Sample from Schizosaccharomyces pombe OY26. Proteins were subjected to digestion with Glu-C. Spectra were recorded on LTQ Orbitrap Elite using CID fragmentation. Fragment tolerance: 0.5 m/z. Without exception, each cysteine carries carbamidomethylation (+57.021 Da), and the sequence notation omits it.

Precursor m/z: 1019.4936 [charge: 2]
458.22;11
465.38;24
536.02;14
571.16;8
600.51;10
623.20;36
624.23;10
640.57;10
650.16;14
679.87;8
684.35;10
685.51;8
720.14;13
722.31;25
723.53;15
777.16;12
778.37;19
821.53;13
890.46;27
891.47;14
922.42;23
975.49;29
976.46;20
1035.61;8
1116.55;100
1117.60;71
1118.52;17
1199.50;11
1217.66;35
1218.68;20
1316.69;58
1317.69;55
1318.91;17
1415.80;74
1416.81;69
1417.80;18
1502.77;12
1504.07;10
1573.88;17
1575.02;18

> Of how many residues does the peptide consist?
Length: 19 residues.

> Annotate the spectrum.
mz,ion
623.20,y6
722.31,y7 +V
821.53,y8 +V
922.42,y9 +T
1035.61,y10 +I
890.46,b8
1116.55,b10 +II
1217.66,b11 +T
1316.69,b12 +V
1415.80,b13 +V
1502.77,b14 +S
1573.88,b15 +A
975.49,a9
624.23,y6 isotope
891.47,b8 isotope
1117.60,b10 isotope
1218.68,b11 isotope
1317.69,b12 isotope
1416.81,b13 isotope
1575.02,b15 isotope

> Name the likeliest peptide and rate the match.
GFDEGRDLIITVVSAMGEE (99%)

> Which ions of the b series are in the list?
b8, b10, b11, b12, b13, b14 and b15.

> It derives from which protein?
Eukaryotic translation initiation factor 5A-1 (tif51a, P56289), residues 128 to 146.

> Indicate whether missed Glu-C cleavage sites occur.
No cut occurred after E4 and E18, so the count is 2.

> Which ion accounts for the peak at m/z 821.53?
The ion y8 accounts for m/z 821.53: the last 8 residues (VVSAMGEE), charge 1+.